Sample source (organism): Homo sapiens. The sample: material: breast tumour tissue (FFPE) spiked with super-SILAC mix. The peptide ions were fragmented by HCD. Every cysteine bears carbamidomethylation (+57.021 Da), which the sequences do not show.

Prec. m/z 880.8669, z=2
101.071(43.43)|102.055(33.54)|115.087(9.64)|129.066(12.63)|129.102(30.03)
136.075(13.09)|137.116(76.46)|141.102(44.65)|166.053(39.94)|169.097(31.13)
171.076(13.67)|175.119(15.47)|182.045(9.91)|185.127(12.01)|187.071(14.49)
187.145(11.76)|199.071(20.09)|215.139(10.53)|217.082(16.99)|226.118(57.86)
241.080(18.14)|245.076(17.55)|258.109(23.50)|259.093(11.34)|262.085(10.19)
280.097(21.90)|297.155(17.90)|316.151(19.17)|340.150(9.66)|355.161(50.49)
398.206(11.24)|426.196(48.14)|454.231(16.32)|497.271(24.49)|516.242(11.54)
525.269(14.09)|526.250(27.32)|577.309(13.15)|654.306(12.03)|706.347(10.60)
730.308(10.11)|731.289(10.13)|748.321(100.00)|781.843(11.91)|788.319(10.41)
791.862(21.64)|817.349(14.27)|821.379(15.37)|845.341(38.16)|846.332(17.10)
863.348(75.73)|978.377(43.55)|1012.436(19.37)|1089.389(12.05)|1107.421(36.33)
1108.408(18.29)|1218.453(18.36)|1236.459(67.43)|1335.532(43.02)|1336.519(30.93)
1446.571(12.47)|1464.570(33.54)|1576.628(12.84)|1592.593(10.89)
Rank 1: APQEVEEDDGRSGAGED [confident, 99%]
Theoretical neutral mass: 1759.7133 Da
Mass error: +3.4 ppm
Protein's organism: Homo sapiens
Precursor neutral mass: 1759.719 Da
Peak assignments:
y8: 748.321
y9: 863.348
y12: 1236.459
internal-PQ: 226.118
internal-PQE: 355.161
b4: 426.196
a2: 141.102
y10: 978.377
imm Q: 101.071
y13: 1335.532
y16^2: 845.341
y11: 1107.421
imm E: 102.055
y14: 1464.570
b2: 169.097
a5: 497.271
internal-QE: 258.109
y12-H2O: 1218.453
internal-EE-H2O: 241.080
b3: 297.155
y2-H2O: 245.076
y9-NH3: 846.332
internal-PQEV: 454.231
internal-GE: 187.071
b5: 525.269
internal-GA: 129.066
y14-H2O: 1446.571
b6: 654.306
internal-EE: 259.093
a4: 398.206
y8-NH3: 731.289
y8-H2O: 730.308